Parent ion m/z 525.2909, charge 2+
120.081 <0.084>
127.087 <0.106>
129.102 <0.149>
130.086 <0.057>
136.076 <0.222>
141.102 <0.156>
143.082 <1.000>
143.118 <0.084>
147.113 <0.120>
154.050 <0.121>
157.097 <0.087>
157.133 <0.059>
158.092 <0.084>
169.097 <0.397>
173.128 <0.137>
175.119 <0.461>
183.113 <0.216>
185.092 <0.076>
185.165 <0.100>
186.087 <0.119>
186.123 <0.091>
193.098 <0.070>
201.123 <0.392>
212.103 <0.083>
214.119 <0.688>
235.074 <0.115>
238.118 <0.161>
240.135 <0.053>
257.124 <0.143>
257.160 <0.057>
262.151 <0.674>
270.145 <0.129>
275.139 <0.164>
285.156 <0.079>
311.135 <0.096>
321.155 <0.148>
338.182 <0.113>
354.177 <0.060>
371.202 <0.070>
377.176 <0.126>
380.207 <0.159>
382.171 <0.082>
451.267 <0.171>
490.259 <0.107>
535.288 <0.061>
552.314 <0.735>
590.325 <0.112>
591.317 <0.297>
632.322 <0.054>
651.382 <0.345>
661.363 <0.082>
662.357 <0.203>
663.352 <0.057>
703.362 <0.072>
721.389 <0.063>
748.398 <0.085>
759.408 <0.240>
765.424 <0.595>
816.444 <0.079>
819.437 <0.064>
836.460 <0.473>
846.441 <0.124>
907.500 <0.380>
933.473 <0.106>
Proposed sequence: AAAANVTLYR (0.99)
Mods: none
Formula: C46H76N14O14
Calculated mass: 1048.5665 Da
Precursor mass error: +0.7 ppm
Cleavages seen: 8 of 9
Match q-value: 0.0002
From protein: Scinderin isoform 2 (PTSG_03254, F2U4N4)
Residues: 257-266
Species: Salpingoeca rosetta
Precursor neutral mass: 1048.567 Da
Residues the ladder does not order: none
Annotation: 136.076 (Y immonium), 143.082 (b2), 158.092 (y1-NH3), 173.128 (internal VT-CO), 175.119 (y1), 183.113 (internal VT-H2O), 186.087 (internal AN), 186.123 (a3), 201.123 (internal VT), 214.119 (b3), 257.124 (internal AAN), 257.160 (a4), 285.156 (b4), 321.155 (y2-NH3), 338.182 (y2), 382.171 (b5-NH3), 451.267 (y3), 535.288 (y4-NH3), 552.314 (y4), 651.382 (y5), 748.398 (y6-NH3), 765.424 (y6), 819.437 (y7-NH3), 836.460 (y7), 907.500 (y8)

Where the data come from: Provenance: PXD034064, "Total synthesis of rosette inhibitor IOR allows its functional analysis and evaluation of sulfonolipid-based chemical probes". The study examines the function and protein binding partners of the bacterial sulfonolipid IOR-1A, an inhibitor of rosette formation in the choanoflagellate Salpingoeca rosetta. Synthetic photoaffinity IOR probes were applied to live cells or lysates of S. rosetta and of the bacteria Algoriphagus machipongonensis and Echinicola pacifica. After UV crosslinking, probe-bound proteins were enriched and identified by chemical proteomics. For digestion, trypsin was used.